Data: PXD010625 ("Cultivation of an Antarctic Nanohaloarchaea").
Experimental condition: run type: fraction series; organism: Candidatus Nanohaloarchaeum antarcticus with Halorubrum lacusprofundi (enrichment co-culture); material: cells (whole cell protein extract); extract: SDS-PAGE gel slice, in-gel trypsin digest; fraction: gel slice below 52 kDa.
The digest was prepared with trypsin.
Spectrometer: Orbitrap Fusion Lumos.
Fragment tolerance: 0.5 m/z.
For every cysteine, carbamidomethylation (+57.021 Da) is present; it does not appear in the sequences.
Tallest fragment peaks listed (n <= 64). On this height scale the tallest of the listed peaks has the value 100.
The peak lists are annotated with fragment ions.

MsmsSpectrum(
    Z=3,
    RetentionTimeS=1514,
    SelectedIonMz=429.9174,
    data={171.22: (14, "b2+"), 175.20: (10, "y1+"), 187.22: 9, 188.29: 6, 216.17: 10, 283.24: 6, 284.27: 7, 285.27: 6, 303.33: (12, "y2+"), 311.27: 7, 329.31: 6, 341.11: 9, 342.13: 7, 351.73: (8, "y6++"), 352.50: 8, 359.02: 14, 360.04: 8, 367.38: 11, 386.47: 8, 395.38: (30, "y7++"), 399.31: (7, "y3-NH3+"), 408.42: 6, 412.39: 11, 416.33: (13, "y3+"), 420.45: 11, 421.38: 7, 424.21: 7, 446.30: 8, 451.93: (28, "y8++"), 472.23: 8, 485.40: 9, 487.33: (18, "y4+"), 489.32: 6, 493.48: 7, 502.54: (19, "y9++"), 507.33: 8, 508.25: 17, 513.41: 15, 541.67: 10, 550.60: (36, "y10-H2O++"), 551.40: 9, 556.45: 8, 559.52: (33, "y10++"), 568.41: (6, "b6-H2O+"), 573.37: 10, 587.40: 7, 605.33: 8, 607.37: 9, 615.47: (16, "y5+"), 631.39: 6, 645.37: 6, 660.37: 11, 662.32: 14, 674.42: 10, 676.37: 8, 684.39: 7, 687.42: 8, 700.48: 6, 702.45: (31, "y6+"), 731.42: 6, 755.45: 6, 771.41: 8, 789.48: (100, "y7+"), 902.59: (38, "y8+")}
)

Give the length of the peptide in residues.
Residues: 12.

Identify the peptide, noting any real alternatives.
GINTLSSQAIKR
Estimated probability: 99%

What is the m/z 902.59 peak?
m/z 902.59: y8+, the last 8 residues (LSSQAIKR), charge 1+.

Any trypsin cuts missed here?
Cleavage did not occur after K11; the total is 1.

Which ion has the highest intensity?
The signal at m/z 789.48 corresponds to y7+, namely the last 7 residues (SSQAIKR), charge 1+.